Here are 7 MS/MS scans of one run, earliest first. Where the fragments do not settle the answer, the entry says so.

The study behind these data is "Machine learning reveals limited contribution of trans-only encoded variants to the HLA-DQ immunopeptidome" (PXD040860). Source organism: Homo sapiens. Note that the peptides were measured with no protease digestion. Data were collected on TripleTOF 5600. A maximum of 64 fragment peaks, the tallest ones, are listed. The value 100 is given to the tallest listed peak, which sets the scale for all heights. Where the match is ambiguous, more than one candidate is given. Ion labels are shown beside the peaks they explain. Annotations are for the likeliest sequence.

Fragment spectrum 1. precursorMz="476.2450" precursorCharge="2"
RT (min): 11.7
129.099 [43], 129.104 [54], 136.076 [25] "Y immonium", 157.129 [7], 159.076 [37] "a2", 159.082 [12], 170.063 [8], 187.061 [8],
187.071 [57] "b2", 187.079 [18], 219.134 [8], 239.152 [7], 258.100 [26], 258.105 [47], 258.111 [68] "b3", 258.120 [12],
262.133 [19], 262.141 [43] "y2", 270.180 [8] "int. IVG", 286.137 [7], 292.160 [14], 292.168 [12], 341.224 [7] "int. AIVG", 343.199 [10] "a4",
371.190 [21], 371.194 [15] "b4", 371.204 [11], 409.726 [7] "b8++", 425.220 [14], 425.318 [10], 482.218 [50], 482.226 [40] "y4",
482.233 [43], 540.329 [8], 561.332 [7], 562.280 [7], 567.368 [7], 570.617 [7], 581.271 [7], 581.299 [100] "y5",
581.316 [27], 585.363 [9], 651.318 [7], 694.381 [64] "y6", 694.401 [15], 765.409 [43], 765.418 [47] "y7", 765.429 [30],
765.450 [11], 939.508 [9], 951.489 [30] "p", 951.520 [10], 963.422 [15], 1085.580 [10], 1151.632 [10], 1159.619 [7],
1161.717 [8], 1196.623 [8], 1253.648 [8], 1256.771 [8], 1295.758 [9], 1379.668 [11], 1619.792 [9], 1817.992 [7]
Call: DAAIVGYKD 0.99

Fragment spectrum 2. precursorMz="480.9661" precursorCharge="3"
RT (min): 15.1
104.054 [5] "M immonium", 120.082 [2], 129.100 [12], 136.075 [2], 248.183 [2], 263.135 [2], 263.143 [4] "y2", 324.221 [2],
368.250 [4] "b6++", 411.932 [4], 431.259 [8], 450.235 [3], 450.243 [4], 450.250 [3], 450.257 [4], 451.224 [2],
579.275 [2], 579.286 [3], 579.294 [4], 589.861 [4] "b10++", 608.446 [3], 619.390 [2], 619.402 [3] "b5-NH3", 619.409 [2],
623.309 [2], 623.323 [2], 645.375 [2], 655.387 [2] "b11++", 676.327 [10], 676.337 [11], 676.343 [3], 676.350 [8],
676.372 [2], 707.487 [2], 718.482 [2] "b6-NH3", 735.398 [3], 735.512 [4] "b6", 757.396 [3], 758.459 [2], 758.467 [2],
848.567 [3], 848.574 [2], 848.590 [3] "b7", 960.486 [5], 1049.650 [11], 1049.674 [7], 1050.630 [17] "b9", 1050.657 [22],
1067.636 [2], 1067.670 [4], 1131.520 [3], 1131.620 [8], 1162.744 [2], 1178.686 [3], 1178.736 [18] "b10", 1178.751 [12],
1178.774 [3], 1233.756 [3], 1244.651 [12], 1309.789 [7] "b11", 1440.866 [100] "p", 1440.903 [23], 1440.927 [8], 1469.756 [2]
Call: RRPIIVISDKML 0.70

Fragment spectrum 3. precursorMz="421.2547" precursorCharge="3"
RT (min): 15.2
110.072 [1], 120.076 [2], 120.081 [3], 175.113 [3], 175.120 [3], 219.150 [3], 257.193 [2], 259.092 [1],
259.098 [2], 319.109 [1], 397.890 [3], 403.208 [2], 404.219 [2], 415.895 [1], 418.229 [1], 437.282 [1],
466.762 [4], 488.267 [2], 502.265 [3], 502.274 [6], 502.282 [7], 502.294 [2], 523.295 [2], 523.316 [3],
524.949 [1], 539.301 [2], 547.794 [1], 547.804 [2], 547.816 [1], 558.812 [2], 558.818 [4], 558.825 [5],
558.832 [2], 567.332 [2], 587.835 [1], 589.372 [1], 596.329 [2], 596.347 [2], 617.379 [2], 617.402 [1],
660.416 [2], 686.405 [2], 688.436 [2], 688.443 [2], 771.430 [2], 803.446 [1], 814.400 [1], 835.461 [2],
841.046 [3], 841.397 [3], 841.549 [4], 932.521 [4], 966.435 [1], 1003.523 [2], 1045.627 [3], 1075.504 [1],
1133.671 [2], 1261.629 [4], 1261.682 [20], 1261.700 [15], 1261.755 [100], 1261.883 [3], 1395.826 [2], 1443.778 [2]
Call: unassigned

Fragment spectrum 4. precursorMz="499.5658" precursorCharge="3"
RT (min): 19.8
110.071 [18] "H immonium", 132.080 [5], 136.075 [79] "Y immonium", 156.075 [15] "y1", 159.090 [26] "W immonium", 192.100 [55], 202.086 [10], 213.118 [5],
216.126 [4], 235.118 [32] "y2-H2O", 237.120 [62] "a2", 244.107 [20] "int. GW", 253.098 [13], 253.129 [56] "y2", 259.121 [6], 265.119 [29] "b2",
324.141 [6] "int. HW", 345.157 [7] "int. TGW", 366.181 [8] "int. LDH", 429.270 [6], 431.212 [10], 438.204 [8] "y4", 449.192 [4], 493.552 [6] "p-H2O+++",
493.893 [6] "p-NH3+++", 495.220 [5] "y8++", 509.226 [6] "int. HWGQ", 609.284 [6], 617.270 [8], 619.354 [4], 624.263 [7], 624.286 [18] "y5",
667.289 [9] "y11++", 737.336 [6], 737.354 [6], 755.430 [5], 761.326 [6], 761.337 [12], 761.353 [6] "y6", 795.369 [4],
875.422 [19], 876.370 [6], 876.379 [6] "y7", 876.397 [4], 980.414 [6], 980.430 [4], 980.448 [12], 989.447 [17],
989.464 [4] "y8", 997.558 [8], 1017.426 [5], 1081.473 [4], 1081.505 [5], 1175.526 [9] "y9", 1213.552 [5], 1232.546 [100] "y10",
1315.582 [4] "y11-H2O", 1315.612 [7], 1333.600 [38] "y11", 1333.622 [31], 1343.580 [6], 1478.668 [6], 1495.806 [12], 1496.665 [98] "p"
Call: YTGWLDHWGQPH 0.99

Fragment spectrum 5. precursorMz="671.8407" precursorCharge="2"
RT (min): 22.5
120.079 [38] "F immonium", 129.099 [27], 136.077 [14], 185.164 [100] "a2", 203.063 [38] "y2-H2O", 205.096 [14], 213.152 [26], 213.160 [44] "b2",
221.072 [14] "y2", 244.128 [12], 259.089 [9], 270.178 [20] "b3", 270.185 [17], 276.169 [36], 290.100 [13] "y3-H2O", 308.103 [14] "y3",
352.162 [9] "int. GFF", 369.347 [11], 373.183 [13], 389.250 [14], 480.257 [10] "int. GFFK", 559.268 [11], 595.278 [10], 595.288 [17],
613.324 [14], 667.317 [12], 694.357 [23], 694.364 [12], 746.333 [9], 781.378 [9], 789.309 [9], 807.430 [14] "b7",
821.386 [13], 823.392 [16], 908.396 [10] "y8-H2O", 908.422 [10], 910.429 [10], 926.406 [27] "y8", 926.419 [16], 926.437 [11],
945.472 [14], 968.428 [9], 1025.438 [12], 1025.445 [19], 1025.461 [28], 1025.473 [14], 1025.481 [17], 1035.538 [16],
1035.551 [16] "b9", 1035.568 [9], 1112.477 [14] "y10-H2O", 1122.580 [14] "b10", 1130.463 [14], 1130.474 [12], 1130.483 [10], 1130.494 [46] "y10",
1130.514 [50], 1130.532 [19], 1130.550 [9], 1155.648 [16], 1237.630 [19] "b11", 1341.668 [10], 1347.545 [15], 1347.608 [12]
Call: VIGFFKDVESDS 0.95

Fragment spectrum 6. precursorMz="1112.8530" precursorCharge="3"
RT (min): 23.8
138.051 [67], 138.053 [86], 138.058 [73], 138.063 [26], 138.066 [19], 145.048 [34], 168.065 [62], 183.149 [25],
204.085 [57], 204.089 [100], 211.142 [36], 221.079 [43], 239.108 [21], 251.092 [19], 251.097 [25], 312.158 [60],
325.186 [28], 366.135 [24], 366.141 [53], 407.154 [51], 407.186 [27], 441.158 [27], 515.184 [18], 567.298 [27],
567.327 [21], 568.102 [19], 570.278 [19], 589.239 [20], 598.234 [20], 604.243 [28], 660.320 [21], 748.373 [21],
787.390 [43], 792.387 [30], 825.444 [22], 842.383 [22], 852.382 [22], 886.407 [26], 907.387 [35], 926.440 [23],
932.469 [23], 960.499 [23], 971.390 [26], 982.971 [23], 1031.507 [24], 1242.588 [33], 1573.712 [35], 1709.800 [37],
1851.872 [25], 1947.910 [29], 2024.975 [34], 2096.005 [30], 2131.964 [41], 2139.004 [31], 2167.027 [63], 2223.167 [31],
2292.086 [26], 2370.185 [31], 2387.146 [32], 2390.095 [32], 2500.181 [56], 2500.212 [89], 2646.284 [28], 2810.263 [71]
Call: unknown

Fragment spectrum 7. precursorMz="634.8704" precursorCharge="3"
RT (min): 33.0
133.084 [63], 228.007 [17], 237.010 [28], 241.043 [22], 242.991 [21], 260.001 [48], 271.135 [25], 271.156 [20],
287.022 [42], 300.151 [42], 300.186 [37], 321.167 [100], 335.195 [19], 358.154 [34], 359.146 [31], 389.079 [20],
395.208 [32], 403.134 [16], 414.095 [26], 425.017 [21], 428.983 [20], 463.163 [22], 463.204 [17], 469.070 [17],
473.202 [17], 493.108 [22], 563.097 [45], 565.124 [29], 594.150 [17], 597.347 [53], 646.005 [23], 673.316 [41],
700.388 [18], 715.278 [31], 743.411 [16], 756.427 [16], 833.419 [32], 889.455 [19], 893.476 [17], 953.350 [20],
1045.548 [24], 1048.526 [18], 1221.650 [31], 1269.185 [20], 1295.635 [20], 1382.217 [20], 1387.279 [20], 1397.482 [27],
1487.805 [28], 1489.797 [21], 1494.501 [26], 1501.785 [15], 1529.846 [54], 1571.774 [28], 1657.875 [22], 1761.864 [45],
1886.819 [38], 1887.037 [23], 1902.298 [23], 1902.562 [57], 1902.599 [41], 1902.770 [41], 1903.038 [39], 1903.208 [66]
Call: no reliable match